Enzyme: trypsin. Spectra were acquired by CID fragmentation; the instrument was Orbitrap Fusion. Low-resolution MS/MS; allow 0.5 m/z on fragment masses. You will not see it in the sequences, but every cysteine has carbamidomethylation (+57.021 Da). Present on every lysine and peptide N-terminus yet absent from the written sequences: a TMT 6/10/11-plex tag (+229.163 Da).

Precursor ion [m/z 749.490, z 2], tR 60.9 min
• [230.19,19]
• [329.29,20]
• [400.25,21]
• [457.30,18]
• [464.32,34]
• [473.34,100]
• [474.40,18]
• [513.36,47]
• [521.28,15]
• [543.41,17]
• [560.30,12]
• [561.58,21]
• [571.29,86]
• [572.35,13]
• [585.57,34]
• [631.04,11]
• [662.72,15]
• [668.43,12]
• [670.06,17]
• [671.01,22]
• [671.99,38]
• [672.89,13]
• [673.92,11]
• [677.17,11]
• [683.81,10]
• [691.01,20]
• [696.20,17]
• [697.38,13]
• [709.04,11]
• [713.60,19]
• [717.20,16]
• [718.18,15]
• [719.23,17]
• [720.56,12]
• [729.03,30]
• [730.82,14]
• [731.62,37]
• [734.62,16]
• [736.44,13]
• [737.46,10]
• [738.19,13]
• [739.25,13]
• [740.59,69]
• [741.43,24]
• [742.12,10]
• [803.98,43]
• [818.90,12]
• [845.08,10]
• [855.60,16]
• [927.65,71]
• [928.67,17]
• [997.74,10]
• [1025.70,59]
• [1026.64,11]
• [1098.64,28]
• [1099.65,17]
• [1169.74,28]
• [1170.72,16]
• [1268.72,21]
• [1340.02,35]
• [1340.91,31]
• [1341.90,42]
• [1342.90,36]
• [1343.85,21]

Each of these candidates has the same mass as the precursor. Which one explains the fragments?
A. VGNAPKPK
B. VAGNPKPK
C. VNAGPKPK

B. Series b and y, matched ions: 11 for A, 15 for B and 11 for C.

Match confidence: high
Ion assignments: 473.34 is y2; 571.29 is b4; 927.65 is y4; 740.59 is parent-18^2; 1025.70 is b6; 513.36 is b6^2; 585.57 is y7^2; 464.32 is y4^2; 1169.74 is y7; 1098.64 is y6; 400.25 is b2; 329.29 is b1; 474.40 is y2+i; 457.30 is b3; 928.67 is y4+i; 1099.65 is y6+i; 1170.72 is y7+i; 521.28 is y5^2; 572.35 is b4+i; 668.43 is b5; 1026.64 is b6+i